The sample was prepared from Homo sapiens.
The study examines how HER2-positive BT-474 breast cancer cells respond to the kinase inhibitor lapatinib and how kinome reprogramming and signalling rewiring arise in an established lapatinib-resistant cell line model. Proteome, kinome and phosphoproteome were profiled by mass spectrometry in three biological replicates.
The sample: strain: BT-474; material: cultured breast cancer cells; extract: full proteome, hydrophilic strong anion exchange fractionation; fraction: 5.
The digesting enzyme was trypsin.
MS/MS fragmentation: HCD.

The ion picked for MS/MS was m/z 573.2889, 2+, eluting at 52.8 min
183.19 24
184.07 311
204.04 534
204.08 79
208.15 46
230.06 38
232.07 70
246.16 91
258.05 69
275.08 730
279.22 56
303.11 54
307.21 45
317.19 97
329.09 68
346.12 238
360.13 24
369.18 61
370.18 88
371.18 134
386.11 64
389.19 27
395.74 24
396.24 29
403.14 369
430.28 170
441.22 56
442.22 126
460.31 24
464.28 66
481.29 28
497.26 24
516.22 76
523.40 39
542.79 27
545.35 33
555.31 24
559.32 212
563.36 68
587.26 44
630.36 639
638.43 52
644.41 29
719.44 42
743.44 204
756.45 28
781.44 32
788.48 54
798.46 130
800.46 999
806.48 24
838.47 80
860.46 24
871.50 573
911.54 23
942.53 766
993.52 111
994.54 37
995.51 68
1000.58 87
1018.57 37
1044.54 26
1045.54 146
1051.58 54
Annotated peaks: 246.16 y2 +AR, 317.19 y3 +A, 430.28 y4 +L, 559.32 y5 +E, 630.36 y6 +A, 743.44 y7 +L, 800.46 y8 +G, 871.50 y9 +A, 942.53 y10 +A, 204.04 b1 +(+43.01)-C(+57.02), 275.08 b2 +A, 346.12 b3 +A, 403.14 b4 +G, 516.22 b5 +L, 587.26 b6 +A
Plausible peptides:
#1 (+43.01)-C(+57.02)AAGLAELAAR: very strong
Theoretical neutral mass: 1144.5659 Da
Precursor error: -2.3 ppm
Bonds covered: 9 of 10
From protein: COP9 signalosome complex subunit 1 (GPS1, Q13098)
Protein positions: 251-261
Species: Homo sapiens
Measured neutral mass: 1144.563 Da
Stretches of unproven order: A10-R11